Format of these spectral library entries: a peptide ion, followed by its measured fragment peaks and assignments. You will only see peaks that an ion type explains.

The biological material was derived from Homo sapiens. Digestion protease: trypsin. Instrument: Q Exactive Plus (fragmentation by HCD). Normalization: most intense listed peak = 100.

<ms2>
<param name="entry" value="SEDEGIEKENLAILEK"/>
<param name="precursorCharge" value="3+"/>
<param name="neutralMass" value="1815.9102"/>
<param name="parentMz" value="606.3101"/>
<mass>102.055 129.102 130.086 147.113 187.072 189.087 199.071 217.081 245.075 258.145 276.154 302.098 332.108 387.188 389.239 502.324 573.361 678.889 800.924 929.535 1186.656</mass>
<intensity>37 62 26 48 20 100 10 60 19 40 26 38 16 10 34 16 19 20 24 19 14</intensity>
<assignment>"immonium E" "y(1)-H2O" "y(1)-NH3" "y(1)" "internal EG" "a(2)" "b(2)-H2O" "b(2)" "internal ED" "y(2)-H2O" "y(2)" "internal DEG" "b(3)" "internal EKE" "y(3)" "y(4)" "y(5)" "y(12) 2+" "y(14) 2+" "y(8)" "y(10)"</assignment>
</ms2>
Reliability: 0.99

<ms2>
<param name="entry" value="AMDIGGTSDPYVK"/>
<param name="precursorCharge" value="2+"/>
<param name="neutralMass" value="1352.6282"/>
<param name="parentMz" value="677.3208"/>
<mass>129.102 130.086 136.076 147.113 175.090 201.123 203.084 229.118 246.180 247.074 261.123 318.111 360.192 506.296 708.357 866.424 923.445 1036.534 1151.560 1152.567</mass>
<intensity>22 11 62 20 52 54 40 8 13 21 17 99 13 100 8 19 74 17 18 20</intensity>
<assignment>"y(1)-H2O" "y(1)-NH3" "immonium Y" "y(1)" "a(2)" "internal DI-CO" "b(2)" "internal DI" "y(2)" "internal MD" "internal PY" "b(3)" "internal PYV" "y(4)" "y(6)" "y(8)" "y(9)" "y(10)" "y(11)" "y(11) iso1"</assignment>
</ms2>
Reliability: 0.99